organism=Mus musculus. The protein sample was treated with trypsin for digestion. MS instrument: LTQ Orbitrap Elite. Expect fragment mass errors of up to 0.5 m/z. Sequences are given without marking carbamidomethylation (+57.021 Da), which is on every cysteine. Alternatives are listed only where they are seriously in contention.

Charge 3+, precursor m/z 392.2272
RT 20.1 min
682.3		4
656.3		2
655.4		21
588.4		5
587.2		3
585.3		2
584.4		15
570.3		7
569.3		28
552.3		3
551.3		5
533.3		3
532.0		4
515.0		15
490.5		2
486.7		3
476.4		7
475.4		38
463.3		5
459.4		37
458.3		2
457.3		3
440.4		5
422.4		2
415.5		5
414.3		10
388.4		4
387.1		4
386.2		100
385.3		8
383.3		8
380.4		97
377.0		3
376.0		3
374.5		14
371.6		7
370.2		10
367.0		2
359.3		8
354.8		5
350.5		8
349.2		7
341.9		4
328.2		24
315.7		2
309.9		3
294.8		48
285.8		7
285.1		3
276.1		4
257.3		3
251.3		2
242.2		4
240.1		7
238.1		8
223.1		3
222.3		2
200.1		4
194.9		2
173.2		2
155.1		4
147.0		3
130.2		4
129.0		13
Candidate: EKAEELSLKK [very likely]
Modified residues: none | Calculated mass: 1173.6605 Da | Error: -0.6 ppm | Bond coverage: 4 of 9
Fragment ions:
147.0	y1
475.4	y4
588.4	y5
294.8	y5 2+
459.4	y8 2+
587.2	b5
515.0	b9 2+
129.0	y1-H2O
370.2	y3-H2O
569.3	b5-H2O
350.5	b6 2+ or y6-H2O 2+
386.2	prec-H2O 3+
476.4	y4 iso1
570.3	b5-H2O iso1